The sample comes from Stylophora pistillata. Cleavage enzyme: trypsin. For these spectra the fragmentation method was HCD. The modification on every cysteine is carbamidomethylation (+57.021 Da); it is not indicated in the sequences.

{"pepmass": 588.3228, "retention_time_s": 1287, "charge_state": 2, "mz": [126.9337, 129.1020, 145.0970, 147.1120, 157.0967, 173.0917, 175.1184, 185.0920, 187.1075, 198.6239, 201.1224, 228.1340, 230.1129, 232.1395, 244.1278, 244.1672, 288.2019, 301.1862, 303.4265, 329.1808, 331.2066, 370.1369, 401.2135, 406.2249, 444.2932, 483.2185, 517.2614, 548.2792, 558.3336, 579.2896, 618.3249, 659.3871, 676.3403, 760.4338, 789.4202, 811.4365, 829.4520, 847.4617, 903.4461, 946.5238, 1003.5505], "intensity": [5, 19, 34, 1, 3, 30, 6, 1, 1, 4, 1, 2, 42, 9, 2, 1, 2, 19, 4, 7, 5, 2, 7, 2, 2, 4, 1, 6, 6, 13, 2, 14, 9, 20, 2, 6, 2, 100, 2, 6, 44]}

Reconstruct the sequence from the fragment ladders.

For the precursor at m/z 588.3228 in charge state 2+, the neutral mass is 1174.631 Da.

Start at 19.018 (water plus a proton) and follow the y series from the C-terminus:
y1 175.1184: +156.1006 = R
y2 232.1395: +57.0211 = G
y3 331.2066: +99.0671 = V
y4 444.2932: +113.0866 = L/I
y5 558.3336: +114.0404 = N
y6 659.3871: +101.0535 = T
y7 760.4338: +101.0467 = T
y8 847.4617: +87.0279 = S
y9 946.5238: +99.0621 = V
y10 1003.5505: +57.0267 = G
What is left from the last y ion to MH+: 172.09 = maybe A + T; order not shown

From a start of one proton (1.007), the b ions read from the N-terminal end:
b2 173.0917: +172.0844 = maybe A + T; order not shown
b3 230.1129: +57.0212 = G
b4 329.1808: +99.0679 = V
b6 517.2614: +188.0806 = maybe G + M, or S + T; order not shown

The steps fix {172.0844}GVSTTNLVGR, where a mass stands for residues that they leave open. Read L as L or I.

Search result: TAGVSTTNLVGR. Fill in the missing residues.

172.0844 = TA (calculated 172.085)
Whole peptide: calculated 1174.631 Da, measured 1174.631.

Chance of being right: 99%
Explained peaks: 175.1184 y(1) +R; 232.1395 y(2) +G; 331.2066 y(3) +V; 444.2932 y(4) +L; 558.3336 y(5) +N; 659.3871 y(6) +T; 760.4338 y(7) +T; 847.4617 y(8) +S; 946.5238 y(9) +V; 1003.5505 y(10) +G; 173.0917 b(2) +TA; 230.1129 b(3) +G; 329.1808 b(4) +V; 517.2614 b(6) +ST; 829.4520 y(8)-H2O; 145.0970 a(2); 301.1862 a(4); 129.1020 internal-GV-CO; 157.0967 internal-GV; 187.1075 internal-VS; 228.1340 internal-NL; 244.1278 internal-GVS